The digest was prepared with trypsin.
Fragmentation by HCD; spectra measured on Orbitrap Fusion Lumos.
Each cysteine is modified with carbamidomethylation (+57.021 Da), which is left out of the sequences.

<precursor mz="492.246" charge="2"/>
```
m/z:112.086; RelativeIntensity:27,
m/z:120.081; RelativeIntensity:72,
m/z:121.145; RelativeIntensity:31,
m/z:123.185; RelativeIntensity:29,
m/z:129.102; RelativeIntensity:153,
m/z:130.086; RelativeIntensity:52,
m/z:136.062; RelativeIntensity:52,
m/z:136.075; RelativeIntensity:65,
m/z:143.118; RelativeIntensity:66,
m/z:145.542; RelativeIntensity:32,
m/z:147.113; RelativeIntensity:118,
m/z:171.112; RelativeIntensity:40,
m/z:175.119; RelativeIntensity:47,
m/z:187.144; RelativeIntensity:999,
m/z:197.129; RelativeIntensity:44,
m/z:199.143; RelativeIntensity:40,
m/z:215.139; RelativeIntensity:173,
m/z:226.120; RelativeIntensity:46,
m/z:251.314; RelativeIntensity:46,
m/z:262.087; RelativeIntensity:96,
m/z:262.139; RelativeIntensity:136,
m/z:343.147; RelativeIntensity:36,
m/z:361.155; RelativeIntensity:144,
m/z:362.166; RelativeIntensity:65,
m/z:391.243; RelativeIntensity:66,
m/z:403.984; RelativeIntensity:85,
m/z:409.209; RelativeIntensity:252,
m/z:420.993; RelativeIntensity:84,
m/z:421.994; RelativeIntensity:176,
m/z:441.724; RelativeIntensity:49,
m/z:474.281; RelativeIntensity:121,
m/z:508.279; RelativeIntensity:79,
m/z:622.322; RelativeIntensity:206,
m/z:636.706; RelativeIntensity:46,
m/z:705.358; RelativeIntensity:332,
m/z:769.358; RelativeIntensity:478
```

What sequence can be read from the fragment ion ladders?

The precursor m/z of 492.246 at charge 2+ translates to a neutral mass of 982.477 Da.

With water plus a proton (19.018) as the starting point, the y ladder from the C-terminus reads:
y1 147.113: +128.095 = K
y2 262.139: +115.026 = D
y3 409.209: +147.070 = F
y4 508.279: +99.070 = V
y5 622.322: +114.043 = N
y6 769.358: +147.036 = M(+15.99)
Difference between MH+ and the last y ion: 214.13 = perhaps L/I + T (order unknown)

From these steps alone: <gap 214.13>M(+15.99)NVFDK.

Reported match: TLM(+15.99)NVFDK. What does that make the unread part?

214.13: TL, 214.132 by calculation
Calculated mass 982.479 Da; observed 982.477 Da.

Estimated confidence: confident
Fragment assignments:
187.144	a2
769.358	y6
705.358	y6-CH4SO
409.209	y3
622.322	y5
215.139	b2
129.102	y1-H2O
361.155	internal M(+15.99)NV
262.139	y2
147.113	y1
262.087	internal M(+15.99)N
508.279	y4
120.081	immonium F
130.086	y1-NH3
441.724	y7++
197.129	b2-H2O